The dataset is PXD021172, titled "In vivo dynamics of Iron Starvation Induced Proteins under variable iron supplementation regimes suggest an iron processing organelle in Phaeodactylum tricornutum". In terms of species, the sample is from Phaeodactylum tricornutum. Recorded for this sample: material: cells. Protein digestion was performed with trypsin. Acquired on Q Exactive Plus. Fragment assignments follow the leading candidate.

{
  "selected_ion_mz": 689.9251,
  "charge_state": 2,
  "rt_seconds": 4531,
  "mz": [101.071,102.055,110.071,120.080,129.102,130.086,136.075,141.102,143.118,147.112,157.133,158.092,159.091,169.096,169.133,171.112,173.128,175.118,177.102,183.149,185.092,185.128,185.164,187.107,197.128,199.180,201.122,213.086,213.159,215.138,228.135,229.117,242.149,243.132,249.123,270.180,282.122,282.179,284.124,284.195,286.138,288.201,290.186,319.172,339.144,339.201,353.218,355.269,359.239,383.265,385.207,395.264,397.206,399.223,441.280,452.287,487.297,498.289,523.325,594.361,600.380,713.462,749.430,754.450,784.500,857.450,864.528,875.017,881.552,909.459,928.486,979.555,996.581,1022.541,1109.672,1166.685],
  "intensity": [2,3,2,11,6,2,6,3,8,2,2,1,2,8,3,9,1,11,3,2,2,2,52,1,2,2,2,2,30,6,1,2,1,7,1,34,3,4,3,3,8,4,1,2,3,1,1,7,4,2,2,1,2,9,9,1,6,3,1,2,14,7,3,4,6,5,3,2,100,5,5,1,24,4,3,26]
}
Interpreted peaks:
m/z 101.071: imm(Q)
m/z 141.102: int. PA-CO
m/z 143.118: int. LG-CO
m/z 157.133: int. AI-CO
m/z 158.092: y(1)-NH3
m/z 169.096: int. PA
m/z 171.112: int. LG
m/z 175.118: y(1)
m/z 185.092: int. DP-CO
m/z 185.128: int. AI
m/z 185.164: a(2)
m/z 201.122: int. LD-CO
m/z 213.086: int. DP
m/z 213.159: b(2)
m/z 229.117: int. LD
m/z 242.149: int. LQ
m/z 270.180: b(3)
m/z 282.179: int. PAI
m/z 284.124: int. DPA
m/z 284.195: int. LGL
m/z 286.138: int. GLD
m/z 288.201: y(2)
m/z 355.269: a(4)
m/z 359.239: y(3)
m/z 383.265: b(4)
m/z 395.264: int. PAIL
m/z 397.206: int. LDPA
m/z 399.223: int. LGLD
m/z 441.280: y(8)++
m/z 487.297: y(4)
m/z 498.289: b(5)
m/z 523.325: int. PAILQ
m/z 594.361: int. PAILQA
m/z 600.380: y(5)
m/z 713.462: y(6)
m/z 784.500: y(7)
m/z 864.528: y(8)-NH3
m/z 881.552: y(8)
m/z 979.555: y(9)-NH3
m/z 996.581: y(9)
m/z 1109.672: y(10)
m/z 1166.685: y(11)
Top hit: VLGLDPAILQALR
Assignment confidence: 0.99
Also possible: -
Explained intensity: 80%
Cleavages seen: 11 of 12
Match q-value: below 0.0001
Source protein: Rubisco LSMT substrate-binding domain-containing protein (PHATRDRAFT_37749, B7G3N0)
Residues: 469-481
Species: Phaeodactylum tricornutum
Observed mass: 1377.836 Da
Probably mixed in: ELILC(cam)GLFLGSR (2+, m/z 689.38): b(2) 243.132, y(3) 319.172, y(7) 749.430, y(8) 909.459, y(9) 1022.541